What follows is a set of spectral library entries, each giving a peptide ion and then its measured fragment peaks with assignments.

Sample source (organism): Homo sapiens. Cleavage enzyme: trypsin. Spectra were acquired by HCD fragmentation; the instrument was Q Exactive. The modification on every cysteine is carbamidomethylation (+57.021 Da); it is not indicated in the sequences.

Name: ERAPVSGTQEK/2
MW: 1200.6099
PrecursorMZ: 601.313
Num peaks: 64
129.102 45 y1-H2O
130.086 25 y1-NH3
147.113 44 y1
169.133 7
175.118 14
187.275 9
213.051 11
213.087 7
227.101 25
240.134 12
258.145 42 y2-H2O
269.122 16 b2-NH3
276.155 39 y2
286.149 12 b2
292.938 7
309.615 7
309.648 9
313.186 8
344.131 8
356.142 13
357.188 10 b3
373.208 100
386.204 14 y3-H2O
387.186 10 y3-NH3
390.705 9 b8-H2O++
443.152 7
446.149 10
502.252 54
523.096 9
525.309 12
536.790 25 y10++
553.308 23 b5
583.299 15
583.790 9
592.308 56 p-H2O++
592.799 21 p-NH3++
605.661 9
606.281 9
607.070 8
623.731 8
631.290 16
640.340 13 b6
649.311 20 y6
697.363 18 b7
754.383 14
770.412 13 a8
780.399 18 b8-H2O
798.410 33 b8
812.054 9
815.436 11
845.437 14 y8
855.420 9
898.472 12 a9
903.116 10
916.449 13
926.465 41 b9
946.008 12
946.790 10
947.418 10
948.097 10
1027.506 23
1055.498 37
1059.400 24
1097.498 9
Assignment confidence: 0.99

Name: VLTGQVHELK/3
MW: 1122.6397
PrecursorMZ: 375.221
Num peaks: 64
129.102 30 y1-H2O
130.086 29 y1-NH3
131.081 13 internal TG-CO
136.076 15
142.122 10
147.113 41 y1
152.107 6
159.076 21 internal TG
169.061 8
169.134 7
173.129 13
175.119 10
176.103 8
185.165 100 a2
186.088 18 internal GQ
187.144 21 internal LT-CO
201.123 9
213.160 18 b2
215.139 12 internal LT
237.134 9 internal VH
239.114 7 internal HE-CO
244.165 7
249.098 7 internal HE-H2O
260.197 38 y2
267.109 30 internal HE
269.124 6 internal TGQ-H2O
287.135 23 internal TGQ
317.667 6
322.188 8
348.167 7 internal VHE-H2O
357.067 7
362.182 11 internal HEL-H2O
366.176 20 internal VHE
368.210 7 b7++
368.703 17 y6-NH3++
371.229 25 b4
380.193 12 internal HEL
389.239 18 y3
405.726 25 y7++
422.215 9 internal GQVH
447.740 7 y8-NH3++
451.229 9
456.250 27 y8++
461.242 10
472.287 9
477.210 10
479.262 7 internal VHEL
522.305 8
523.260 11
526.299 48 y4
549.272 7
551.257 20
625.369 39 y5
636.345 7
651.349 6
652.303 19
653.336 11
664.342 11
753.423 11 y6
765.390 9
793.425 7 y7-NH3
810.446 37 y7
911.491 16 y8
921.484 10
Assignment confidence: 0.99